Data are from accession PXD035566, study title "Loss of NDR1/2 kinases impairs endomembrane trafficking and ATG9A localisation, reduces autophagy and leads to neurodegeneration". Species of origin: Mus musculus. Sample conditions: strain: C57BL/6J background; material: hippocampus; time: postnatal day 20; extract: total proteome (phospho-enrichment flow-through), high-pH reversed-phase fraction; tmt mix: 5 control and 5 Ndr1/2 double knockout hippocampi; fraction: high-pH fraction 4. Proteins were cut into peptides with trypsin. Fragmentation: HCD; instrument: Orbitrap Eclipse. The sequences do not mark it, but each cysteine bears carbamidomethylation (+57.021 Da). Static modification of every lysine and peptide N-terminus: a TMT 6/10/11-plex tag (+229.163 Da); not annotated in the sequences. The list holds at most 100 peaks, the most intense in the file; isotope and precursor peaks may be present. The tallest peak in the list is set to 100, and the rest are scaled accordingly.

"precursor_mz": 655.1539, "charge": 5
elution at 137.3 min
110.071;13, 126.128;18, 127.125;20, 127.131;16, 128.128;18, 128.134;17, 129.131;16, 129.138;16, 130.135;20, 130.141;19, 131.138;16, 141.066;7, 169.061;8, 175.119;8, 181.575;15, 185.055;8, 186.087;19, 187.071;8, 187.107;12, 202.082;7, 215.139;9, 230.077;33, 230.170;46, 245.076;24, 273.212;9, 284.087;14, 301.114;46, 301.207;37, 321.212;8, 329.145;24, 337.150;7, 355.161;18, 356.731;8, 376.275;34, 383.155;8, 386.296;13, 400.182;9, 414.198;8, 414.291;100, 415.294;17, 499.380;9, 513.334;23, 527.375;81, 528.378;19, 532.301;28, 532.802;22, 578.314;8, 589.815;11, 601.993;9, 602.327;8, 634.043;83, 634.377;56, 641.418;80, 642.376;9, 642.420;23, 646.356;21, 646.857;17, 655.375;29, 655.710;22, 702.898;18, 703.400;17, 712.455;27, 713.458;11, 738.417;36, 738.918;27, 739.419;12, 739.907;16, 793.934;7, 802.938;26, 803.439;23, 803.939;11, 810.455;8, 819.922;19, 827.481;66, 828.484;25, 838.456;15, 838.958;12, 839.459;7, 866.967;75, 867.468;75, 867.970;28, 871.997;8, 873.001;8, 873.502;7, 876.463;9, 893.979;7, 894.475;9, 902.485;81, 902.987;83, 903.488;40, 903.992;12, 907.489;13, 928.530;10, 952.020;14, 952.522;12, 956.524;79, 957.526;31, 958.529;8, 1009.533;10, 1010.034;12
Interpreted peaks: 376.275 = y1 +K; 513.334 = y2 +H; 642.376 = y3 +E; 907.489 = y5 +HQ; 532.301 = y6²⁺ +R; 589.815 = y7²⁺ +D; 646.356 = y8²⁺ +L; 702.898 = y9²⁺ +L; 738.417 = y10²⁺ +A; 802.938 = y11²⁺ +E; 838.456 = y12²⁺ +A; 866.967 = y13²⁺ +G; 578.314 = y13³⁺; 902.485 = y14²⁺ +A; 601.993 = y14³⁺; 952.020 = y15²⁺ +V; 1009.533 = y16²⁺ +D; 301.207 = b1 +A; 414.291 = b2 +L; 527.375 = b3 +I; 641.418 = b4 +N; 712.455 = b5 +A; 827.481 = b6 +D; 956.524 = b7 +E; 793.934 = y11-H2O²⁺; 893.979 = y14-NH3²⁺; 810.455 = b6-NH3; 273.212 = a1; 386.296 = a2; 499.380 = a3; 928.530 = a7; 186.087 = int. NA; 187.071 = int. AD; 202.082 = int. ND-CO; 230.077 = int. ND; 245.076 = int. DE; 301.114 = int. NAD; 329.145 = int. NDV; 400.182 = int. ANDV; 414.198 = int. INAD; 110.071 = imm H; 230.170 = tag ion; 126.128 = tag reporter; 127.125 = tag reporter; 127.131 = tag reporter; 128.128 = tag reporter; 128.134 = tag reporter; 129.131 = tag reporter; 129.138 = tag reporter; 130.135 = tag reporter; 130.141 = tag reporter; 131.138 = tag reporter; 415.294 = b2 13C; 528.378 = b3 13C; 532.802 = y6²⁺ 13C; 602.327 = y14³⁺ 13C; 642.420 = b4 13C; 646.857 = y8²⁺ 13C; 703.400 = y9²⁺ 13C; 713.458 = b5 13C; 738.918 = y10²⁺ 13C; 739.419 = y10²⁺ 13C2; 803.439 = y11²⁺ 13C; 803.939 = y11²⁺ 13C2; 828.484 = b6 13C; 838.958 = y12²⁺ 13C; 839.459 = y12²⁺ 13C2; 867.468 = y13²⁺ 13C; 867.970 = y13²⁺ 13C2; 894.475 = y14-NH3²⁺ 13C; 902.987 = y14²⁺ 13C; 903.488 = y14²⁺ 13C2; 903.992 = y14²⁺ 13C3; 952.522 = y15²⁺ 13C; 957.526 = b7 13C; 958.529 = b7 13C2; 1010.034 = y16²⁺ 13C
Best candidate: ALINADELANDVAGAEALLDRHQEHK (99%)
Mods: only the fixed ones
Monoisotopic mass: 3270.7362 Da
Mass error: -1.0 ppm
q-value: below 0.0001
Source protein: Spectrin alpha chain, non-erythrocytic 1 (Sptan1, P16546)
Residues: 382-407
Species: Mus musculus
Measured neutral mass: 3270.733 Da
Order not fixed by the main ion series: L8-N10, H22-Q23